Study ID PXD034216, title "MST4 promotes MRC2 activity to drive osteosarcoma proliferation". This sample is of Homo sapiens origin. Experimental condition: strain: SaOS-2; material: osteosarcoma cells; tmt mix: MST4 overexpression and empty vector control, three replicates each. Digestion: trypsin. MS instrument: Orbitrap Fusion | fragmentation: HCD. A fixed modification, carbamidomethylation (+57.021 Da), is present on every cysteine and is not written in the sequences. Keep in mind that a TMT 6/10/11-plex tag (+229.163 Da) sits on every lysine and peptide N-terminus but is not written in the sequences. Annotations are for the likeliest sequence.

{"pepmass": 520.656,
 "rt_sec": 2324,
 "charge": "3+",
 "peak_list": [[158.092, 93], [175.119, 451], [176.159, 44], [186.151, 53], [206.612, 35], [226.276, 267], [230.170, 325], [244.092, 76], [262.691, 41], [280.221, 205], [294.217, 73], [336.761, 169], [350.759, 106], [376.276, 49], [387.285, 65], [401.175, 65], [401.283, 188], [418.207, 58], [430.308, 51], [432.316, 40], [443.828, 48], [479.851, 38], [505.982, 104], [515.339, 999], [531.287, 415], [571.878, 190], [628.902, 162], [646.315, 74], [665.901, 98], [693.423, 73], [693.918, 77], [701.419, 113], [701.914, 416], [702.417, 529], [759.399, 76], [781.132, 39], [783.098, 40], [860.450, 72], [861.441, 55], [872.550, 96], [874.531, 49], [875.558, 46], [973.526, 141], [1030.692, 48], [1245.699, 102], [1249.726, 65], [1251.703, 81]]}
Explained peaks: y1 at 175.119; y3 at 418.207; y4 at 531.287; y5 at 646.315; y6 at 759.399; y7 at 860.450; y8 at 973.526; b1^2 at 294.217; b2^2 at 350.759; b3^2 at 401.283; b5^2 at 515.339; b6^2 at 571.878; b7^2 at 628.902; b8^2 at 693.423; y1-NH3 at 158.092; y3-NH3 at 401.175; internal NE at 244.092; intact tag at 230.170
First choice: KLTLDINER (0.99)
Mods: only the fixed ones; Molecular formula: C63[13C]8H124N16[15N]2O20; Matched intensity: 54%; Bond coverage: 8 of 8; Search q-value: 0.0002; Source protein: Regulator of nonsense transcripts 2 (UPF2, Q9HAU5); Position in protein: 1214-1222; Species: Homo sapiens; Order taken from the database: none